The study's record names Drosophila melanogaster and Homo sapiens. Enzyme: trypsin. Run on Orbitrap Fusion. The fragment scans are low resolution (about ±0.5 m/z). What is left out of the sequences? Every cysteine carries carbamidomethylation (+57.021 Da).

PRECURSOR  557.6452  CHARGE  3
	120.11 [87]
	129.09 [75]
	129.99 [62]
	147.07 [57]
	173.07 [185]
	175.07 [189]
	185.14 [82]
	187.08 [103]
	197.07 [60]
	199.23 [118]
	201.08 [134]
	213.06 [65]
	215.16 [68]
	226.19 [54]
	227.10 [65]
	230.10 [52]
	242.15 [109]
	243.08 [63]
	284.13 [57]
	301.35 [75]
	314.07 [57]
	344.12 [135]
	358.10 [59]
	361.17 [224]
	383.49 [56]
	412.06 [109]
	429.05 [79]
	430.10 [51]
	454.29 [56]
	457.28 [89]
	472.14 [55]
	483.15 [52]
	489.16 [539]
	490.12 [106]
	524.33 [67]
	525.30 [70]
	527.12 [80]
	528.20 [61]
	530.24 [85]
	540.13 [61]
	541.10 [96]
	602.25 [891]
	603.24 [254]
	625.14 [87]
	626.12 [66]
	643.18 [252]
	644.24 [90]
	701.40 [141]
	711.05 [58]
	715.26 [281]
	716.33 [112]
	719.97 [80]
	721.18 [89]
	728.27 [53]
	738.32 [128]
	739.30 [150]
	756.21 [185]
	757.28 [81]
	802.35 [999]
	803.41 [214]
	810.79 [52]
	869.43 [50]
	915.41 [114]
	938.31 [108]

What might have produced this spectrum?
LTQNADLLSLLQWR (confidence 99%)

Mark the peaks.
y6+ 802.35
y4+ 602.25
y3+ 489.16
y5+ 715.26
y4+ isotope 603.24
b6+ 643.18
y2+ 361.17
y6+ isotope 803.41
y1+ 175.07
b7+ 756.21
y2-NH3+ 344.12
b7-H2O+ 738.32
y7+ 915.41
y5+ isotope 716.33
y3+ isotope 490.12
a2+ 187.08
b6+ isotope 644.24
b4+ 457.28
b6-H2O+ 625.14
b7+ isotope 757.28
b2+ 215.16
b2-H2O+ 197.07
y5++ 358.10
y3-NH3+ 472.14
b8+ 869.43

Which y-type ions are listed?
y1, y2, y3, y4, y5, y6 and y7.